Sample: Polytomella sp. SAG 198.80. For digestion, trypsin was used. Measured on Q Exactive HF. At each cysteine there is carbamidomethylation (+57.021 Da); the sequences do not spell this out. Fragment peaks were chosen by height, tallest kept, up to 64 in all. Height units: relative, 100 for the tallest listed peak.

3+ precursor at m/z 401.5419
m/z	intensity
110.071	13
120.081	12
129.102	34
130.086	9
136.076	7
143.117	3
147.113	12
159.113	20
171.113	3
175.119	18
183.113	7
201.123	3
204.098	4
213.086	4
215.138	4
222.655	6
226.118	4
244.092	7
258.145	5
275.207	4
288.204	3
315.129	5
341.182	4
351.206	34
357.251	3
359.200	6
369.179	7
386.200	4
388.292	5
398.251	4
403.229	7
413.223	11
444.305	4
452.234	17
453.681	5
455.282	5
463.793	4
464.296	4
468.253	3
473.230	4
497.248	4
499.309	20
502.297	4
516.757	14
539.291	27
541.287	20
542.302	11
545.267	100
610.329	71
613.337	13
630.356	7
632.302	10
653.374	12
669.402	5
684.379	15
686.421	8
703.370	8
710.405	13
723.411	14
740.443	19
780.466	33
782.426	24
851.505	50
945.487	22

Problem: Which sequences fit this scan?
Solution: LGESDAADRLR
Match probability: 99%

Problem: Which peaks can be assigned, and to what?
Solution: 175.119 = y1, 288.204 = y2, 444.305 = y3, 222.655 = y3(2+), 351.206 = y6(2+), 452.234 = y8(2+), 516.757 = y9(2+), 545.267 = y10(2+), 171.113 = b2, 542.302 = y4-NH3, 613.337 = y5-NH3, 684.379 = y6-NH3, 369.179 = b4-H2O, 143.117 = a2

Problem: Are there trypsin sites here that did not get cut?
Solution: The peptide has 1, after R9.

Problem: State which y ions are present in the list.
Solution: y1, y2, y3, y6, y8, y9 and y10.

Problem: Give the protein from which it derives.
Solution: Uncharacterized protein (PPAR00522_LOCUS7066, A0A7S0YB93, Polytomella parva), residues 316 to 326.

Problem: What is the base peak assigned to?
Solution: mz=545.267; ion=y10(2+); description=the last 10 residues (GESDAADRLR), charge 2+